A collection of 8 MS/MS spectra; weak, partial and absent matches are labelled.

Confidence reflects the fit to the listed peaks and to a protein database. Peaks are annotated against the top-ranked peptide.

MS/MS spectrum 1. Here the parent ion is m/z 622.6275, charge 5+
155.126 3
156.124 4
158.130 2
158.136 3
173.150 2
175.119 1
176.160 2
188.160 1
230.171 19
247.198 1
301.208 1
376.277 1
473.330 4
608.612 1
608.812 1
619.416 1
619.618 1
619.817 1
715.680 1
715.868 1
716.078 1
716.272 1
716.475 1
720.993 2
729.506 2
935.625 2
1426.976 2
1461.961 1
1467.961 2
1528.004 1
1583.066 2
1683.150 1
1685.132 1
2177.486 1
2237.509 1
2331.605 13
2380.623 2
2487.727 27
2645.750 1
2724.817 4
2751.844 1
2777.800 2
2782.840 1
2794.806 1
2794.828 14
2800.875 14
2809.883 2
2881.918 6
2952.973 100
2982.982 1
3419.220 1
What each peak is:
* 376.28 = y1
* 473.33 = y2
* 1426.98 = y7
* 2380.62 = y12
* 301.21 = b1
* 729.51 = b3
* 1683.15 = b8
* 619.42 = b6-NH3²⁺
* 230.17 = intact tag
Peptide call: [TMT6plex]-AAK[TMT6plex]PK[TMT6plex]AAK[TMT6plex]PK[TMT6plex]AAK[TMT6plex]PK[TMT6plex] (confidence 90%)
Elemental formula: C125[13C]28H265N28[15N]7O30
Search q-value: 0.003

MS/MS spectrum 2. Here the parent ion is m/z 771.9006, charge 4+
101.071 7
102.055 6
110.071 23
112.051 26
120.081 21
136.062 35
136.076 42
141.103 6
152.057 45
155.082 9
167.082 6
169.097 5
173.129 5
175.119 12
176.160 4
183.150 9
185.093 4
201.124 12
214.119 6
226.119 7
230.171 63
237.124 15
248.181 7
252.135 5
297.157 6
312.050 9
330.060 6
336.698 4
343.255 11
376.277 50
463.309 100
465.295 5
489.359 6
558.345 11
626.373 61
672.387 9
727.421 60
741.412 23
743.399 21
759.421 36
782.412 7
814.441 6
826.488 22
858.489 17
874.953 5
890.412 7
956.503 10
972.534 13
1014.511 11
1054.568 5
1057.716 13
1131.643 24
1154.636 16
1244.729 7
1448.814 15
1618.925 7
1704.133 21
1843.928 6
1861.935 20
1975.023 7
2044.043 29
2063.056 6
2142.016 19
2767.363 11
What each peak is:
* 376.28 = y1
* 463.31 = y2
* 626.37 = y3
* 727.42 = y4
* 826.49 = y5
* 343.26 = b1
* 558.35 = b3
* 672.39 = b4
* 759.42 = b5
* 858.49 = b6
* 972.53 = b7
* 741.41 = b5-H2O
* 1154.64 = b9-H3PO4
* 1861.94 = b16-H3PO4
* 1975.02 = b17-H3PO4
* 2142.02 = b18-H2O
* 167.08 = int. PS-H2O
* 173.13 = int. LS-CO
* 185.09 = int. PS
* 201.12 = int. LS
* 214.12 = int. VN
* 101.07 = immonium Q
* 110.07 = immonium H
* 136.08 = immonium Y
* 230.17 = intact tag
Peptide call: [TMT6plex]-LSQNSVNLS[Phospho]PSSHANNLSVVTYSK[TMT6plex] (confidence 85%); [TMT6plex]-LSQNSVNLSPS[Phospho]SHANNLSVVTYSK[TMT6plex] (confidence 5%); [TMT6plex]-LSQNSVNLSPSS[Phospho]HANNLSVVTYSK[TMT6plex] (confidence 5%)
The doubt is over which residue is modified.
Elemental formula: C124[13C]8H217N34[15N]2O46P
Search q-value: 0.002

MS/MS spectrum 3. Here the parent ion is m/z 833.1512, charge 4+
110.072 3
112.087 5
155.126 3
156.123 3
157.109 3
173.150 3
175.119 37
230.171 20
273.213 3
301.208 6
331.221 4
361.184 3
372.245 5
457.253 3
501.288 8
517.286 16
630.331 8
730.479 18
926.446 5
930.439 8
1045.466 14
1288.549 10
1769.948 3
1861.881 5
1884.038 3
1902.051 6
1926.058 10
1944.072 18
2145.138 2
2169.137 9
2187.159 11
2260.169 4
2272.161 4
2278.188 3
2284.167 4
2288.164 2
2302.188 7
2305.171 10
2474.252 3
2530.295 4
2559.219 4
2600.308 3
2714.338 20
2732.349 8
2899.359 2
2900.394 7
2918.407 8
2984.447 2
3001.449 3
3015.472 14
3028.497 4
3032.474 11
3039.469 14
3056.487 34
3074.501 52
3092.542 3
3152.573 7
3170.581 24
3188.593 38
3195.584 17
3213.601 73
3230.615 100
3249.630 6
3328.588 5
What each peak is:
* 175.12 = y1
* 331.22 = y2
* 517.29 = y4
* 301.21 = b1
* 372.25 = b2
* 501.29 = b3
* 630.33 = b4
* 930.44 = b7
* 1045.47 = b8
* 1288.55 = b10
* 1861.88 = b13
* 2474.25 = b17
* 157.11 = y1-H2O
* 926.45 = y9-H3PO4
* 1944.07 = y14-H3PO4
* 2187.16 = y16-H3PO4
* 2302.19 = y17-H3PO4
* 2288.16 = b15-H2O
* 2600.31 = b19-H3PO4
* 273.21 = a1
* 112.09 = immonium R-NH3
* 230.17 = intact tag
Peptide call: [TMT6plex]-AAEEQGDDQDSEK[TMT6plex]SK[TMT6plex]PAGS[Phospho]DGERR (confidence 65%); [TMT6plex]-AAEEQGDDQDSEK[TMT6plex]S[Phospho]K[TMT6plex]PAGSDGERR (confidence 20%); [TMT6plex]-AAEEQGDDQDS[Phospho]EK[TMT6plex]SK[TMT6plex]PAGSDGERR (confidence 10%)
The doubt is over which residue is modified.

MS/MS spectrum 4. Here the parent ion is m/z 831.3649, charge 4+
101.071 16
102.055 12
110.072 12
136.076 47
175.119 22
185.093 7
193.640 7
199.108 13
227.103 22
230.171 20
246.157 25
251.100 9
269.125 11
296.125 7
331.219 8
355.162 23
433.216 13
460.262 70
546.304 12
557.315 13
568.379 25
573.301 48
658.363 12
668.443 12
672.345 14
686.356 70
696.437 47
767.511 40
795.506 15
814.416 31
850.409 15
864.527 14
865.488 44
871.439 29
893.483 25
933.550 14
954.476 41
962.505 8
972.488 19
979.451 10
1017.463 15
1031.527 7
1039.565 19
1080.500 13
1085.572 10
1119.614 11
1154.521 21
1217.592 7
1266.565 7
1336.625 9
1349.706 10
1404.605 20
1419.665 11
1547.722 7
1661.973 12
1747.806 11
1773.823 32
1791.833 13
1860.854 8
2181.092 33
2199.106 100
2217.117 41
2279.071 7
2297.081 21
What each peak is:
* 175.12 = y1
* 433.22 = y4
* 546.30 = y5
* 331.22 = b1
* 460.26 = b2
* 557.32 = b3
* 686.36 = b4
* 814.42 = b5
* 871.44 = b6
* 972.49 = b7
* 1085.57 = b8
* 672.35 = y7-H3PO4
* 1017.46 = y10-H3PO4
* 1154.52 = y11-H3PO4
* 954.48 = b7-H2O
* 658.36 = a4
* 355.16 = int. PEQ
* 101.07 = immonium Q
* 102.06 = immonium E
* 110.07 = immonium H
* 136.08 = immonium Y
* 230.17 = intact tag
Peptide call: [TMT6plex]-TEPEQGTLYS[Phospho]PEQTSLHESEGS[Phospho]LGNSR (confidence 50%); [TMT6plex]-TEPEQGTLYSPEQTS[Phospho]LHESEGS[Phospho]LGNSR (confidence 20%); [TMT6plex]-TEPEQGTLYSPEQT[Phospho]SLHESEGS[Phospho]LGNSR (confidence 10%); [TMT6plex]-TEPEQGTLY[Phospho]SPEQTSLHESEGS[Phospho]LGNSR (confidence 5%); something unlisted (confidence 15%)
The doubt is over which residue is modified.

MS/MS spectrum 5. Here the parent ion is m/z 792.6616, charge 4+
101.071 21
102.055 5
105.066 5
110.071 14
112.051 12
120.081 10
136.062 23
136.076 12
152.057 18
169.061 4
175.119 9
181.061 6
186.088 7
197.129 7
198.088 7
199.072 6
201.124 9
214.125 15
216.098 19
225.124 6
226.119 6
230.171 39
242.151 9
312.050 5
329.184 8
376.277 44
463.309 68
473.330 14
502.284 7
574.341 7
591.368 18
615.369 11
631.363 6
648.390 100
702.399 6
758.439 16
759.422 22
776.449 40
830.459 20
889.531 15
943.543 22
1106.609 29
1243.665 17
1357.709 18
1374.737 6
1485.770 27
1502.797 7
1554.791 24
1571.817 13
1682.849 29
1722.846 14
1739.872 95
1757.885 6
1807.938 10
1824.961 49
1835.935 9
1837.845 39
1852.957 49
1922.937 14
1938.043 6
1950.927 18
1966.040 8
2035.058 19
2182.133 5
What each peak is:
* 376.28 = y1
* 463.31 = y2
* 591.37 = y3
* 648.39 = y4
* 776.45 = y5
* 889.53 = y6
* 502.28 = b3
* 615.37 = b4
* 702.40 = b5
* 830.46 = b6
* 943.54 = b7
* 1106.61 = b8
* 1243.67 = b9
* 1357.71 = b10
* 1485.77 = b11
* 1757.89 = b14
* 574.34 = y3-NH3
* 631.36 = y4-NH3
* 758.44 = y5-H2O
* 759.42 = y5-NH3
* 1554.79 = b12-H2O
* 1739.87 = b14-H2O
* 1852.96 = b15-H2O
* 1966.04 = b16-H2O
* 186.09 = int. QG
* 198.09 = int. SQ-H2O
* 201.12 = int. LS
* 216.10 = int. SQ
* 242.15 = int. QL
* 329.18 = int. LSQ
* 101.07 = immonium Q
* 110.07 = immonium H
* 136.08 = immonium Y
* 230.17 = intact tag
Peptide call: [TMT6plex]-SQGLSQLYHNQSQGLLS[Phospho]QLQGQSK[TMT6plex] (confidence 75%); [TMT6plex]-SQGLSQLYHNQS[Phospho]QGLLSQLQGQSK[TMT6plex] (confidence 20%)
The doubt is over which residue is modified.

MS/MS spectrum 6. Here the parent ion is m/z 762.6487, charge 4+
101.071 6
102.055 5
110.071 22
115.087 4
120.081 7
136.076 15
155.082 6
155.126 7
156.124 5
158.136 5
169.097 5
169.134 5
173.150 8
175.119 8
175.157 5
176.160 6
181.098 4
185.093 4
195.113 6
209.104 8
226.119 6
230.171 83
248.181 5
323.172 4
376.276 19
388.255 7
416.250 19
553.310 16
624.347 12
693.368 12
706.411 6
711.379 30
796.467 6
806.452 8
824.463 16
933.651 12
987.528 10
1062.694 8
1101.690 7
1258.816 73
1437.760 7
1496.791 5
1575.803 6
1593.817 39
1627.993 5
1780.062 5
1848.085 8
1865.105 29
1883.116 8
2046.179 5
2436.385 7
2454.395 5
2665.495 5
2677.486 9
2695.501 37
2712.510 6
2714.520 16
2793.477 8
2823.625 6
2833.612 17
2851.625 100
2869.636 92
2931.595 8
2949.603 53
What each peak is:
* 376.28 = y1
* 933.65 = y4
* 1062.69 = y5
* 1258.82 = y7
* 416.25 = b1
* 553.31 = b2
* 624.35 = b3
* 711.38 = b4
* 824.46 = b5
* 987.53 = b6
* 1627.99 = y11-H3PO4
* 693.37 = b4-H2O
* 806.45 = b5-H2O
* 1437.76 = b11-H3PO4
* 388.26 = a1
* 796.47 = a5
* 102.06 = immonium E
* 110.07 = immonium H
* 136.08 = immonium Y
* 230.17 = intact tag
Peptide call: [TMT6plex]-WHASLYPAS[Phospho]GRSS[Phospho]PVESLK[TMT6plex]K[TMT6plex] (confidence 75%); [TMT6plex]-WHASLYPASGRS[Phospho]S[Phospho]PVESLK[TMT6plex]K[TMT6plex] (confidence 15%); [TMT6plex]-WHASLYPAS[Phospho]GRS[Phospho]SPVESLK[TMT6plex]K[TMT6plex] (confidence 10%)
The doubt is over which residue is modified.

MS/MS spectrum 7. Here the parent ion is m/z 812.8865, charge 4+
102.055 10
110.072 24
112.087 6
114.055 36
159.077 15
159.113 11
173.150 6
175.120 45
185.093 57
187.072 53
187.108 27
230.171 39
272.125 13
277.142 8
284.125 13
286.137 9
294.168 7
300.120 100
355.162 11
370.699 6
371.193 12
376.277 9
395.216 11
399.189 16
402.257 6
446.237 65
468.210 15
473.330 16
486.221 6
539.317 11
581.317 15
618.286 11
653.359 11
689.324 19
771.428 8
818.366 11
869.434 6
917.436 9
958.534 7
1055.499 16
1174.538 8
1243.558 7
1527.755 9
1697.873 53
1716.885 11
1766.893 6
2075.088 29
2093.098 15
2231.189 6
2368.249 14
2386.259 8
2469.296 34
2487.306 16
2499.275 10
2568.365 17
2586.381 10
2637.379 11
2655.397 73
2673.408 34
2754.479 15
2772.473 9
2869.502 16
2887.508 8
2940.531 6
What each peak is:
* 175.12 = y1
* 446.24 = y4
* 618.29 = y6
* 689.32 = y7
* 818.37 = y8
* 917.44 = y9
* 1174.54 = y12
* 114.06 = b1
* 185.09 = b2
* 300.12 = b3
* 399.19 = b4
* 486.22 = b5
* 1243.56 = y13-H3PO4
* 1697.87 = y15-H3PO4
* 468.21 = b5-H2O
* 272.13 = a3
* 371.19 = a4
* 159.08 = int. AD-CO
* 159.11 = int. VS-CO
* 187.07 = int. AD
* 187.11 = int. VS
* 294.17 = int. HR
* 395.22 = int. THR
* 102.06 = immonium E
* 110.07 = immonium H
* 112.09 = immonium R-NH3
* 230.17 = intact tag
Peptide call: [Acetyl]-AADVSVTHRPPLS[Phospho]PK[TMT6plex]S[Phospho]GAEVEAGDAAER (confidence 80%); [Acetyl]-AADVSVT[Phospho]HRPPLSPK[TMT6plex]S[Phospho]GAEVEAGDAAER (confidence 10%)
The doubt is over which residue is modified.

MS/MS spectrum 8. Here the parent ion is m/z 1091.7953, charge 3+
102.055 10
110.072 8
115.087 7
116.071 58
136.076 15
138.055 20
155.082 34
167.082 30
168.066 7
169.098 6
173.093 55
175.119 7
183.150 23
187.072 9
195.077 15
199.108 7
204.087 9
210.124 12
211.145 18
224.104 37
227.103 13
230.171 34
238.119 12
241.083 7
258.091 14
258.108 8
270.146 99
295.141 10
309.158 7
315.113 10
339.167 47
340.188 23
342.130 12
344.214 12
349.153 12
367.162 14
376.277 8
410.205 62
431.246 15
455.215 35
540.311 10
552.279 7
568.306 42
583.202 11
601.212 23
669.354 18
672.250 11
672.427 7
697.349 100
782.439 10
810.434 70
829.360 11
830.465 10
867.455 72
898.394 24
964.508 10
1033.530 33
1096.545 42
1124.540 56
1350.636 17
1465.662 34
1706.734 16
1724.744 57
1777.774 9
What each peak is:
* 116.07 = y1
* 173.09 = y2
* 270.15 = y3
* 344.21 = b1
* 431.25 = b2
* 568.31 = b3
* 697.35 = b4
* 810.43 = b5
* 867.46 = b6
* 964.51 = b7
* 1124.54 = b8
* 1350.64 = b10
* 1465.66 = b11
* 1724.74 = b14
* 898.39 = b15²⁺
* 155.08 = y2-H2O
* 339.17 = y4-H3PO4
* 410.21 = y5-H3PO4
* 552.28 = y7-H3PO4
* 1706.73 = b14-H2O
* 1777.77 = b15-H2O
* 540.31 = a3
* 669.35 = a4
* 782.44 = a5
* 1096.55 = a8
* 169.10 = int. AP
* 183.15 = int. PL-CO
* 187.07 = int. DA
* 199.11 = int. PE-CO
* 211.15 = int. PL
* 227.10 = int. PE
* 258.09 = int. PC[Carbamidomethyl]
* 258.11 = int. ADA
* 315.11 = int. GPC[Carbamidomethyl]
* 340.19 = int. PLE
* 342.13 = int. PED
* 455.22 = int. PLED
* 601.21 = int. PEDGSD
* 102.06 = immonium E
* 110.07 = immonium H
* 230.17 = intact tag
Peptide call: [TMT6plex]-NSHELGPC[Carbamidomethyl]PEDGSDAPLEDSTADAAAS[Phospho]PGP (confidence 98%)
Elemental formula: C128[13C]4H203N35[15N]O57PS
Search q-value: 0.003

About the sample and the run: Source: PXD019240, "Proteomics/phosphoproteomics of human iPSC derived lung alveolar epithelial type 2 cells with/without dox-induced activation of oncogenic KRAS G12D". The analysed material came from Homo sapiens. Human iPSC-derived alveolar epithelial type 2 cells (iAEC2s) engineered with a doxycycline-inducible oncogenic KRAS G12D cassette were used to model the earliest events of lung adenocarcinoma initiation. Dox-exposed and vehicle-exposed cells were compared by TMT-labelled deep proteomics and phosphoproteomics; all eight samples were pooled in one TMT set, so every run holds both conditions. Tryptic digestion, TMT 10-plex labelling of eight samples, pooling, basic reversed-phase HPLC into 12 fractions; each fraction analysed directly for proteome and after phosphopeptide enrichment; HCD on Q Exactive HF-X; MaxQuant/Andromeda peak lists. Protease used: trypsin. The mass spectrometer was Q Exactive HF-X. Where isotope peaks gave a fragment's charge, it was converted to its singly charged m/z.